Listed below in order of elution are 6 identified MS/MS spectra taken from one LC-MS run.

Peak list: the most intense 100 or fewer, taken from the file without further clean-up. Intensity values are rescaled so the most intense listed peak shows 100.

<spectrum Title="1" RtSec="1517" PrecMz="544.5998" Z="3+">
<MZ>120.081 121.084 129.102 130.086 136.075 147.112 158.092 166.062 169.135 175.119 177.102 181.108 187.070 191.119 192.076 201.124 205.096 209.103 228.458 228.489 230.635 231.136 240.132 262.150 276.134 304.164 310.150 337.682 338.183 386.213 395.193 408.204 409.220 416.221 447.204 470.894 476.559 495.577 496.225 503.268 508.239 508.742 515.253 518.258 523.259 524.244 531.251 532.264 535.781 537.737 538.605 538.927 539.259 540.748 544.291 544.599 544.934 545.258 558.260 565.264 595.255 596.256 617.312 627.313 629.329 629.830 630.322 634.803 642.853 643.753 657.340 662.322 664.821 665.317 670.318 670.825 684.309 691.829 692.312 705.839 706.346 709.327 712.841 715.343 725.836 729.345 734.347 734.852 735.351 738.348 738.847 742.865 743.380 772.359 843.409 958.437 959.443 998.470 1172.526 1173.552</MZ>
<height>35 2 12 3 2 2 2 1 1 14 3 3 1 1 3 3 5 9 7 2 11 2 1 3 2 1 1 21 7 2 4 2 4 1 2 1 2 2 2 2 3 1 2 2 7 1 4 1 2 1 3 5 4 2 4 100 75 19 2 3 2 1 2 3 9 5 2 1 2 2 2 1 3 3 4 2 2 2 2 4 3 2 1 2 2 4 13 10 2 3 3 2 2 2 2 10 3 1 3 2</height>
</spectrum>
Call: FGAARNPEDVDRER
Conf.: 0.99
Bond coverage: 10 of 13
Protein match: Casein kinase I isoform epsilon (CSNK1E, P49674)
Location: 295-308
Organism: Homo sapiens
Neutral mass: 1630.778 Da
Residues whose order the peaks leave open: A4-R5, P7-E8, V10-D11
Labelled peaks:
mz,ion
544.599,parent+++
544.934,parent+++ isotope
120.081,imm(F)
337.682,y_5++
175.119,y_1+
734.347,y_13-NH3++
230.635,y_3++
734.852,y_13-NH3++ isotope
958.437,b_9+
338.183,y_5++ isotope
205.096,b_2+
538.927,parent-NH3+++
395.193,y_6++
705.839,y_12-NH3++
670.318,y_11-NH3++
539.259,parent-NH3+++ isotope
729.345,b_13++
959.443,b_9+ isotope
664.821,b_12++
706.346,y_12-NH3++ isotope
565.264,y_9++
177.102,a_2+
538.605,parent-H2O+++
665.317,b_12++ isotope
1172.526,b_11+
508.239,y_8++
617.312,b_6+
158.092,y_1-NH3+
121.084,imm(F) isotope
772.359,y_6-NH3+
735.351,y_13-NH3++ 2nd isotope
670.825,y_11-NH3++ isotope
742.865,y_13++
495.577,y_13+++
503.268,b_5+
276.134,b_3+
843.409,b_8+
657.340,y_5-NH3+
558.260,y_4-NH3+
231.136,y_3++ isotope
304.164,y_2+
634.803,y_10-NH3++
998.470,y_8-NH3+
508.742,y_8++ isotope

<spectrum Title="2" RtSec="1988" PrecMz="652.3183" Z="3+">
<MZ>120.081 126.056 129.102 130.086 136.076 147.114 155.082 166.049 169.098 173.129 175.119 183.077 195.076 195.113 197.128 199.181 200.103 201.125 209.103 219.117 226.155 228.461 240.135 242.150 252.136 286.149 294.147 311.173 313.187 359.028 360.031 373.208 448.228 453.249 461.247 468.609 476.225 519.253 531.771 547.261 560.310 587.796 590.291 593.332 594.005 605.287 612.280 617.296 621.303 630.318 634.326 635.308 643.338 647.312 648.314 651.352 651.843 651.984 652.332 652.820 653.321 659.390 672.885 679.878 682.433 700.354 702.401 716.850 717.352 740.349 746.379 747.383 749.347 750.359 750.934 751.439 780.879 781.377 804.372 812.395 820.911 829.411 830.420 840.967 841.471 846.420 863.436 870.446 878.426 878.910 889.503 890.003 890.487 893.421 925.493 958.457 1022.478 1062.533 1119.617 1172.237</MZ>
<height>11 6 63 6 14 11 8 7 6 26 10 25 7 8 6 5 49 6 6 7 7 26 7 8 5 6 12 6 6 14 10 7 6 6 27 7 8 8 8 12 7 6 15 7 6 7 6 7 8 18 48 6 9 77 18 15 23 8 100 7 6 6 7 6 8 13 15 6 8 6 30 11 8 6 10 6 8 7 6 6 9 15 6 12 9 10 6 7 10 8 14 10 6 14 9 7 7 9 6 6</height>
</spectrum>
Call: AQLQQHNLEM[Oxidation]VGEGTRQ
Conf.: 0.99
Bond coverage: 7 of 16
Protein match: Upstream stimulatory factor 2 (USF2, Q15853)
Location: 330-346
Organism: Homo sapiens
Neutral mass: 1953.933 Da
Residues whose order the peaks leave open: A1-Q2, Q4-E9, G14-Q17
Labelled peaks:
mz,ion
647.312,y_6+
200.103,b_2+
746.379,y_7+
461.247,y_4+
183.077,b_2-NH3+
648.314,y_6+ isotope
590.291,y_5+
829.411,y_8-CH4SO+
893.421,y_8+
747.383,y_7+ isotope
878.426,y_15++
1062.533,b_9+
749.347,y_13-NH3++
531.771,b_9++
605.287,b_10++
958.457,y_9-CH4SO+
313.187,b_3+
830.420,y_8-CH4SO+ isotope
286.149,y_2-NH3+

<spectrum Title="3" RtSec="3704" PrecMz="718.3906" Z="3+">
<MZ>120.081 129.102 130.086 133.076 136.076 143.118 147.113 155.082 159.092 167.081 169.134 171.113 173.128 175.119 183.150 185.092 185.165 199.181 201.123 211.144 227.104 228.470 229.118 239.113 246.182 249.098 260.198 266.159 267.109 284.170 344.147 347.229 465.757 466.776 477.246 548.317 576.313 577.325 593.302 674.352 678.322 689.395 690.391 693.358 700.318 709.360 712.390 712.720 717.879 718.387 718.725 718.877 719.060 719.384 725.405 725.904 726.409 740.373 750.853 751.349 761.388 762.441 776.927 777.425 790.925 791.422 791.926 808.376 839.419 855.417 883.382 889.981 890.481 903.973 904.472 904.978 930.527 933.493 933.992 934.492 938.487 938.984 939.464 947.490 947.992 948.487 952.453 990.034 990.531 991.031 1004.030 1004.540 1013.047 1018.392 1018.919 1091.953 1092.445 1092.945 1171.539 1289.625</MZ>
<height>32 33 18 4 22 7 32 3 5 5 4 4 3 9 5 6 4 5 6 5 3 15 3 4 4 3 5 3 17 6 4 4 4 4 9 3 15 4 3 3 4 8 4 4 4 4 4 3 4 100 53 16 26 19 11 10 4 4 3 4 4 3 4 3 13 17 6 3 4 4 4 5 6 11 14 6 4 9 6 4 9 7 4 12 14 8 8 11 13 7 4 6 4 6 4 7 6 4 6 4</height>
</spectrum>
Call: VYFRLPRPPPPEMPESLK
Conf.: 0.90
Bond coverage: 6 of 17
Protein match: Solute carrier family 25 member 3 (SLC25A3, Q00325)
Location: 338-355
Organism: Homo sapiens
Neutral mass: 2152.150 Da
Residues whose order the peaks leave open: V1-R7, P8-E12, P14-E15
Labelled peaks:
mz,ion
718.387,parent+++
718.725,parent+++ isotope
129.102,y_1-H2O+
147.113,y_1+
120.081,imm(F)
719.060,parent+++ 2nd isotope
136.076,imm(Y)
130.086,y_1-NH3+
791.422,b_13++ isotope
947.992,b_16++ isotope
904.472,b_15++ isotope
790.925,b_13++
947.490,b_16++
903.973,b_15++
725.405,b_12++
725.904,b_12++ isotope
938.487,b_16-H2O++
948.487,b_16++ 2nd isotope
938.984,b_16-H2O++ isotope
904.978,b_15++ 2nd isotope
1004.540,b_17++ isotope
791.926,b_13++ 2nd isotope
260.198,y_2+
1004.030,b_17++
466.776,b_7++
712.390,parent-H2O+++
347.229,y_3+
726.409,b_12++ 2nd isotope
712.720,parent-H2O+++ isotope

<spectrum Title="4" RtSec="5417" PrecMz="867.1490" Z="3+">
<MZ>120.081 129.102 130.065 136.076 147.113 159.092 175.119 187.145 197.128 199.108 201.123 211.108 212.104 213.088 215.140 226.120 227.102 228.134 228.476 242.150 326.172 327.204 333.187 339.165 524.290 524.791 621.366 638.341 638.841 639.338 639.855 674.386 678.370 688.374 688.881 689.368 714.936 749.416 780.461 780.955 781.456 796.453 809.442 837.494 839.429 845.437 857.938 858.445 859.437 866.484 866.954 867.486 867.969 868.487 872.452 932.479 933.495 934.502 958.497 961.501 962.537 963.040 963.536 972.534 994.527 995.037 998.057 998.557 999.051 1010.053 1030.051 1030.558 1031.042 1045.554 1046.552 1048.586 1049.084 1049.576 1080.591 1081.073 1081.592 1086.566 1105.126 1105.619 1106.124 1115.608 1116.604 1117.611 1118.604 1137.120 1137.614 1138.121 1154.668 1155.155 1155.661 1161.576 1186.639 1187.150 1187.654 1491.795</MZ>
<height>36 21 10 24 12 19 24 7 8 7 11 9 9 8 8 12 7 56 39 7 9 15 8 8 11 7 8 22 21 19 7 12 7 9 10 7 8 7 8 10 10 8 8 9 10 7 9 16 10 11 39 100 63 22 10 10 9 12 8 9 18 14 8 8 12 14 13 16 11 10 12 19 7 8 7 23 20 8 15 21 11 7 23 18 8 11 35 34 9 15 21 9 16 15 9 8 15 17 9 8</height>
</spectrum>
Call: VQVLTAGSLM[Oxidation]GLGDIISQQLVERR
Conf.: 0.90
Bond coverage: 8 of 23
Protein match: Mitochondrial inner membrane protein Mpv17 (MPV17, P39210)
Location: 18-41
Organism: Homo sapiens
Neutral mass: 2598.425 Da
Residues whose order the peaks leave open: V1-Q2, G7-L12, G13-D14, I15-R23
Labelled peaks:
mz,ion
228.134,b_2+
175.119,y_1+
1137.614,y_21++ isotope
1030.558,y_19++ isotope
962.537,y_18-CH4SO++
998.557,y_19-CH4SO++ isotope
1186.639,b_12+
1080.591,y_20++
1137.120,y_21++
327.204,b_3+
995.037,y_18++ isotope
963.040,y_18-CH4SO++ isotope
998.057,y_19-CH4SO++
994.527,y_18++
1030.051,y_19++
999.051,y_19-CH4SO++ 2nd isotope
211.108,b_2-NH3+
1138.121,y_21++ 2nd isotope
963.536,y_18-CH4SO++ 2nd isotope
621.366,y_10++

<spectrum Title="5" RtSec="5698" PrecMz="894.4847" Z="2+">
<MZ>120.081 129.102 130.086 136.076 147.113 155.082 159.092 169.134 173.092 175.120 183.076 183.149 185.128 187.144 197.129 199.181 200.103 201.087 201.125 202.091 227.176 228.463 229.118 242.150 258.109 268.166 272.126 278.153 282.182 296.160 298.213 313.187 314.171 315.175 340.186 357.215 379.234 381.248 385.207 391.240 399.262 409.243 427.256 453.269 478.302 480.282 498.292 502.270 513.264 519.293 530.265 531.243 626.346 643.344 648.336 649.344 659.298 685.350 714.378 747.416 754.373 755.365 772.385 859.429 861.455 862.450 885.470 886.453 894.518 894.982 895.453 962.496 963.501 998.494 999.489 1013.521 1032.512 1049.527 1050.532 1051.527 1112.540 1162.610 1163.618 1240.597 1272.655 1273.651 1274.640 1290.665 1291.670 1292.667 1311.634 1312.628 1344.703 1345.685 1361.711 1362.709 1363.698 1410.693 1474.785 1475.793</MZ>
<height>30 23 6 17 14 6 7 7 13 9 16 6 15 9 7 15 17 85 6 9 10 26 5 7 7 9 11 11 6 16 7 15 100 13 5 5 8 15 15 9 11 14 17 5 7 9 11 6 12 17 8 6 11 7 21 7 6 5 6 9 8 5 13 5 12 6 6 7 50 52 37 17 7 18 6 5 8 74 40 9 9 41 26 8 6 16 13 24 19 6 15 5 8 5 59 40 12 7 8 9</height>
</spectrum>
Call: EALIAQISTNVEQLMK
Conf.: 0.99
Bond coverage: 14 of 15
Protein match: IQ calmodulin-binding motif-containing protein 1 (IQCB1, Q15051)
Location: 508-523
Organism: Homo sapiens
Neutral mass: 1786.955 Da
Residues whose order the peaks leave open: E1-A2
Labelled peaks:
mz,ion
314.171,b_3+
201.087,b_2+
1049.527,y_9+
1361.711,y_12+
1162.610,y_10+
1050.532,y_9+ isotope
1362.709,y_12+ isotope
1163.618,y_10+ isotope
1290.665,y_11+
129.102,y_1-H2O+
648.336,y_5+
1291.670,y_11+ isotope
427.256,b_4+
200.103,int AQ
519.293,y_4+
962.496,y_8+
183.076,b_2-H2O+
1273.651,y_11-NH3+
296.160,b_3-H2O+
313.187,int IAQ
199.181,int LI-CO
185.128,int AL
147.113,y_1+
409.243,b_4-H2O+
173.092,a_2+
315.175,b_3+ isotope
861.455,y_7+
399.262,a_4+
278.153,y_2+
498.292,b_5+
626.346,b_6+
227.176,int LI
1051.527,y_9+ 2nd isotope
391.240,y_3+
747.416,y_6+
1475.793,y_13+ isotope
202.091,b_2+ isotope
480.282,b_5-H2O+
1474.785,y_13+
1032.512,y_9-NH3+
298.213,int ALI
258.109,int EQ
963.501,y_8+ isotope
242.150,int QI
649.344,y_5+ isotope
885.470,parent-H2O++
502.270,y_4-NH3+
1292.667,y_11+ 2nd isotope
201.125,int IS
1272.655,y_11-H2O+
130.086,y_1-NH3+
229.118,int VE

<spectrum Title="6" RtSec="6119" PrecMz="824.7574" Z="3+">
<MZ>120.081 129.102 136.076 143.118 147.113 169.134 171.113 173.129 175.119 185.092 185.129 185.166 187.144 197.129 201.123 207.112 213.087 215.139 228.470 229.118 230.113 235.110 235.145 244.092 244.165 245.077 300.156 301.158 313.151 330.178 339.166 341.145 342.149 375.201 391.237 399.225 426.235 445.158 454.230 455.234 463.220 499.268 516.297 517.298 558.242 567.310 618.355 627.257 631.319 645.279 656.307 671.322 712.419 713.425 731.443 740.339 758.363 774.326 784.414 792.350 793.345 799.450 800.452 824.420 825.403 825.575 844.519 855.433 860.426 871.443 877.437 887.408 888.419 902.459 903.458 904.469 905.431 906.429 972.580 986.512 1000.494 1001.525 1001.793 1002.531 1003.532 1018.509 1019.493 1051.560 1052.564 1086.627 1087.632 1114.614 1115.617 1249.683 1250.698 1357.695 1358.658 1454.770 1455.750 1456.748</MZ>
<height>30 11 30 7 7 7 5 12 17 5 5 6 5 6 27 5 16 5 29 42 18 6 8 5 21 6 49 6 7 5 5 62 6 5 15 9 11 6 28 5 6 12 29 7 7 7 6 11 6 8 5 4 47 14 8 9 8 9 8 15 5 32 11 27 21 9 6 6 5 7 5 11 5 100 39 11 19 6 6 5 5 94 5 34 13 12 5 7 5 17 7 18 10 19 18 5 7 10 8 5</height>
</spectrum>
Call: FSLDEEAILPDQIVCSPVPMLR
Conf.: 0.99
Bond coverage: 13 of 21
Protein match: 5'-3' exoribonuclease 2 (XRN2, Q9H0D6)
Location: 722-743
Organism: Homo sapiens
Neutral mass: 2471.250 Da
Residues whose order the peaks leave open: F1-S2, L3-D4, E5-A7, D11-Q12, P17-V18, P19-L21
Labelled peaks:
mz,ion
902.459,y_8+
1001.525,y_9+
341.145,int PDQ
712.419,y_6+
903.458,y_8+ isotope
1002.531,y_9+ isotope
799.450,y_7+
120.081,imm(F)
516.297,y_4+
454.230,int LPDQ
201.123,int SL
905.431,b_8+
1114.614,y_10+
175.119,y_1+
213.087,int PD
792.350,b_7+
713.425,y_6+ isotope
1003.532,y_9+ 2nd isotope
499.268,y_4-NH3+
1018.509,b_9+
173.129,int SL-CO
904.469,y_8+ 2nd isotope
887.408,b_8-H2O+
800.452,y_7+ isotope
1115.617,y_10+ isotope
1454.770,y_13+
774.326,b_7-H2O+
784.414,y_14++
517.298,y_4+ isotope
169.134,int PV-CO
1358.658,b_12+
445.158,int DEEA
197.129,int PV
463.220,b_4+
245.077,int DE
906.429,b_8+ isotope
235.110,b_2+
342.149,int PDQ isotope
656.307,int PDQIVC
185.129,int AI
1000.494,b_9-H2O+
877.437,a_8+
185.092,int SP
207.112,a_2+
1357.695,y_12+
330.178,b_3-H2O+
244.092,int DQ
455.234,int LPDQ isotope
Probable co-eluting peptide: DLAVYNQLLNIFPK/2 at m/z 824.46, with y_1+ 147.113, b_2+ 229.118, y_2+ 244.165, b_3+ 300.156, y_3+ 391.237, b_4+ 399.225, y_6+ 731.443, y_9+ 1086.627

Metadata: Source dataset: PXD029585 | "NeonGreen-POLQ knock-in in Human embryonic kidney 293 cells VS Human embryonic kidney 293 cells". The sample was taken from Homo sapiens. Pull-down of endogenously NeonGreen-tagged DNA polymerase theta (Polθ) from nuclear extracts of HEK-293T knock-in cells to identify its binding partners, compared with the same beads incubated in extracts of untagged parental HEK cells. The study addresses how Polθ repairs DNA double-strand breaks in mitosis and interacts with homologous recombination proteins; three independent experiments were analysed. The sample: strain: HEK-293T; material: nuclear extract; extract: mNeonGreen-Trap immunoprecipitation. The digest was prepared with trypsin. Instrument and fragmentation method: Orbitrap Exploris 480, HCD.